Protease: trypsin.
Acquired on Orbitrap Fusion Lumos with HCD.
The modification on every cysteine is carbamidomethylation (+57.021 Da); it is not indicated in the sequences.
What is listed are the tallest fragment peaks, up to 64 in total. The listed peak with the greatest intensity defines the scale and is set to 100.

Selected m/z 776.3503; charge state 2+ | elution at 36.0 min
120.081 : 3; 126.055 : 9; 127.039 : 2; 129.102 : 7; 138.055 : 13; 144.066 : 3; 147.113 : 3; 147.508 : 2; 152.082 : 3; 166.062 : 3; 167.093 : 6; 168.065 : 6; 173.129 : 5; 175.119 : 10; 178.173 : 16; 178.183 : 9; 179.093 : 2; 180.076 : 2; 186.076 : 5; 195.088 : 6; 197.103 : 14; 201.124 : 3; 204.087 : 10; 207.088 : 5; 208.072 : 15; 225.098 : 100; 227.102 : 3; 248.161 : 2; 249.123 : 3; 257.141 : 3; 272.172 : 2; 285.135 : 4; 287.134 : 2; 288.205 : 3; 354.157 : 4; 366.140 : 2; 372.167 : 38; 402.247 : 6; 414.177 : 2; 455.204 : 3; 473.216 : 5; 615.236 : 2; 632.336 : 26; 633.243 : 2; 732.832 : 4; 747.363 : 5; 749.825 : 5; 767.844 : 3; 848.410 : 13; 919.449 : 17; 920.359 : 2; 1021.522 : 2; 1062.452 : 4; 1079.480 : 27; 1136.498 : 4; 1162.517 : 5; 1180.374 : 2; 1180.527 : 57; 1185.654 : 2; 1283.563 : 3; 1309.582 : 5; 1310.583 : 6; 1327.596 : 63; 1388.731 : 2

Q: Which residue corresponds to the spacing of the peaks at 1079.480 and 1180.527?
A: Gap 101.047: threonine (T), residue mass 101.048.

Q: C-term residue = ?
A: R (arginine).

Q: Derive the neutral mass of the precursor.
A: That works out to 1550.686 Da: (m/z − 1.00728) × 2.

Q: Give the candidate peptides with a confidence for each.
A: SHFTCATDTENIR, probability 0.99

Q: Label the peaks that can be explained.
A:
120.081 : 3 immonium F; 126.055 : 9 unknown; 127.039 : 2 unknown; 129.102 : 7 unknown; 138.055 : 13 unknown; 144.066 : 3 unknown; 147.113 : 3 unknown; 147.508 : 2 unknown; 152.082 : 3 unknown; 166.062 : 3 unknown; 167.093 : 6 unknown; 168.065 : 6 unknown; 173.129 : 5 unknown; 175.119 : 10 y1; 178.173 : 16 unknown; 178.183 : 9 unknown; 179.093 : 2 unknown; 180.076 : 2 unknown; 186.076 : 5 unknown; 195.088 : 6 unknown; 197.103 : 14 a2; 201.124 : 3 unknown; 204.087 : 10 unknown; 207.088 : 5 b2-H2O; 208.072 : 15 unknown; 225.098 : 100 b2; 227.102 : 3 unknown; 248.161 : 2 unknown; 249.123 : 3 internal FT; 257.141 : 3 internal HF-CO; 272.172 : 2 unknown; 285.135 : 4 internal HF; 287.134 : 2 unknown; 288.205 : 3 y2; 354.157 : 4 b3-H2O; 366.140 : 2 unknown; 372.167 : 38 b3; 402.247 : 6 y3; 414.177 : 2 unknown; 455.204 : 3 b4-H2O; 473.216 : 5 b4; 615.236 : 2 b5-H2O; 632.336 : 26 y5; 633.243 : 2 b5; 732.832 : 4 y12 2+; 747.363 : 5 y6; 749.825 : 5 unknown; 767.844 : 3 unknown; 848.410 : 13 y7; 919.449 : 17 y8; 920.359 : 2 b8; 1021.522 : 2 unknown; 1062.452 : 4 y9-NH3; 1079.480 : 27 y9; 1136.498 : 4 unknown; 1162.517 : 5 y10-H2O; 1180.374 : 2 unknown; 1180.527 : 57 y10; 1185.654 : 2 unknown; 1283.563 : 3 unknown; 1309.582 : 5 y11-H2O; 1310.583 : 6 y11-H2O 13C; 1327.596 : 63 y11; 1388.731 : 2 unknown